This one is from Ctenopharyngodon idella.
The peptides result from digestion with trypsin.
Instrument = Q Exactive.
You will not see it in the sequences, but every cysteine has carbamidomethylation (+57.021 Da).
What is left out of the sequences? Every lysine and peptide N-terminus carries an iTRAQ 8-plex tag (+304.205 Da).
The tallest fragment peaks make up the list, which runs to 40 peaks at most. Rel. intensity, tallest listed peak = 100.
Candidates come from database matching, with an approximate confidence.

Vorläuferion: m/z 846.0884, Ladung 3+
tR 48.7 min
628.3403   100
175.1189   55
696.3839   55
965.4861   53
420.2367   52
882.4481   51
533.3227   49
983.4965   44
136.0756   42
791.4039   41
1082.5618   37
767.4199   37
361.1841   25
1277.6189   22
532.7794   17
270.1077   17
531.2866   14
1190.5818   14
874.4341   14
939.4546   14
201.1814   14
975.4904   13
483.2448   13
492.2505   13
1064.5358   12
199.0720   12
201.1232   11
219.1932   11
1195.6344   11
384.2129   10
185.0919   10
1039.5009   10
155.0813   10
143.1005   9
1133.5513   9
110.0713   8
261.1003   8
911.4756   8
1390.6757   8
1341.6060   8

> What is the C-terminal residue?
That is arginine (R).

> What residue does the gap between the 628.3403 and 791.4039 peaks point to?
A gap of 163.0636 fits tyrosine (Y), residue mass 163.0633.

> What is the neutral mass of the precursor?
In daltons, 2535.243, from (m/z − 1.00728) × 3.

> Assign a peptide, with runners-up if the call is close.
{"DLYAN[Deamidated]TVLSGGTTM[Oxidation]YPGIADR": "99%"}

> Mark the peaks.
175.1189 -> y1; 361.1841 -> y3; 531.2866 -> y5; 628.3403 -> y6; 791.4039 -> y7; 1341.6060 -> y13; 420.2367 -> b1; 533.3227 -> b2; 696.3839 -> b3; 767.4199 -> b4; 882.4481 -> b5; 983.4965 -> b6; 1082.5618 -> b7; 1195.6344 -> b8; 874.4341 -> y8-CH4SO; 975.4904 -> y9-CH4SO; 1133.5513 -> y11-CH4SO; 1190.5818 -> y12-CH4SO; 965.4861 -> b6-H2O; 155.0813 -> int PG; 201.1232 -> int TV; 136.0756 -> imm(Y)

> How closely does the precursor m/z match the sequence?
The mass error is -1.4 ppm, as the calculated m/z is 846.0896.

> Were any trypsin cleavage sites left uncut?
Zero missed sites.

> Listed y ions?
y1, y3, y5, y6, y7 and y13.

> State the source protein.
Actin, cytoplasmic 1 (actb, P83751), residues 292 to 312 (other genes whose proteins hold it: 2).